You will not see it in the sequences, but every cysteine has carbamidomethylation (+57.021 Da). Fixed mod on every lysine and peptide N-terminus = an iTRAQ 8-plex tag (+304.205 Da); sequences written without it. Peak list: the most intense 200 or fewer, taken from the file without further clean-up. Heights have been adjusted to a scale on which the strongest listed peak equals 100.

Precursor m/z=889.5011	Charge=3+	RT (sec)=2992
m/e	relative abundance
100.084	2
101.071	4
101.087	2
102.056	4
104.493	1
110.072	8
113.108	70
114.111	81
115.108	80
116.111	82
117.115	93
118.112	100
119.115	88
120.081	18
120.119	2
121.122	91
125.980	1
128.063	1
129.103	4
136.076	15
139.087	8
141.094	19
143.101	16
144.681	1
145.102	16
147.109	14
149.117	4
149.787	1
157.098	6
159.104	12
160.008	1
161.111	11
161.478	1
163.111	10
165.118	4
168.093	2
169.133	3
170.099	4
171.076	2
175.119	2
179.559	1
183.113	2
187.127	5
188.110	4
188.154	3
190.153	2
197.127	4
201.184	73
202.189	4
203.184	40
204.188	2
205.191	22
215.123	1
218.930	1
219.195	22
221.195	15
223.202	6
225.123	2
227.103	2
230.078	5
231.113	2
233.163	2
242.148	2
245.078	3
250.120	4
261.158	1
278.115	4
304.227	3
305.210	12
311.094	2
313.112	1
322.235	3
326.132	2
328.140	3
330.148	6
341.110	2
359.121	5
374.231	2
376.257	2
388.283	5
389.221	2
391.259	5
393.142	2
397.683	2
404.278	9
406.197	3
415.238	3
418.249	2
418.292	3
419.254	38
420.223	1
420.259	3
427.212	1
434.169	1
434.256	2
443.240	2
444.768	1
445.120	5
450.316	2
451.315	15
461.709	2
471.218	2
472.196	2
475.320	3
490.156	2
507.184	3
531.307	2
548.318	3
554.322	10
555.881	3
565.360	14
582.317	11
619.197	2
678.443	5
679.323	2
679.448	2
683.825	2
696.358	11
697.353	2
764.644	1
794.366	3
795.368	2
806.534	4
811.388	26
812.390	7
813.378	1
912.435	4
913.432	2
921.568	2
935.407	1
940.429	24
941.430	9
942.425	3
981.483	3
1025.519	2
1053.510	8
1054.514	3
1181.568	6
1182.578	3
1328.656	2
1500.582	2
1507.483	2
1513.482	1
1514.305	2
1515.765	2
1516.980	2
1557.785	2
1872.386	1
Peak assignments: reporter ion at 118.112, reporter ion at 117.115, reporter ion at 121.122, reporter ion at 119.115, reporter ion at 116.111, reporter ion at 114.111, reporter ion at 115.108, reporter ion at 113.108, b1 at 419.254, b4 at 811.388, b5 at 940.429, y1 at 451.315, Imm-Y at 136.076, y2 at 565.360, tag ion at 305.210, b2 at 582.317, b3 at 696.358, a2 at 554.322, b5 M+1 at 941.430, b6 at 1053.510, b4 M+1 at 812.390, b7 at 1181.568, y3 at 678.443, internal NDE at 359.121, a1 at 391.259, a5 at 912.435, Imm-Q at 101.071, Imm-E at 102.056, b4-NH3 at 794.366, b1 M+1 at 420.259, b6 M+1 at 1054.514, b5 M+2 at 942.425, b7 M+1 at 1182.578, y4++ at 555.881, b3 M+1 at 697.353, reporter ion at 120.119, internal LQF at 389.221, y3 M+1 at 679.448, a5 M+1 at 913.432, b4-NH3 M+1 at 795.368, internal YND at 393.142, a6 at 1025.519, internal NDEL at 472.196, internal NDE-H2O at 341.110
Shortlist:
* NYNDELQFLDKINK: 0.99
Formula: C99[13C]21H192N29[15N]3O35; Calculated monoisotopic mass: 2665.4843 Da; Error: -1.1 ppm; Matched intensity: 64%; Bond coverage: 11 of 13; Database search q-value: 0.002; Observed mass: 2665.481 Da

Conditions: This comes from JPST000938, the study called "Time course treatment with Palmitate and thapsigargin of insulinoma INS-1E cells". Origin (species): Rattus rattus. Conditions of this sample: material: INS-1E insulinoma cells; strain: INS-1E. The proteins were cleaved with trypsin. Instrument used: LTQ Orbitrap Velos. Fragmentation used: HCD.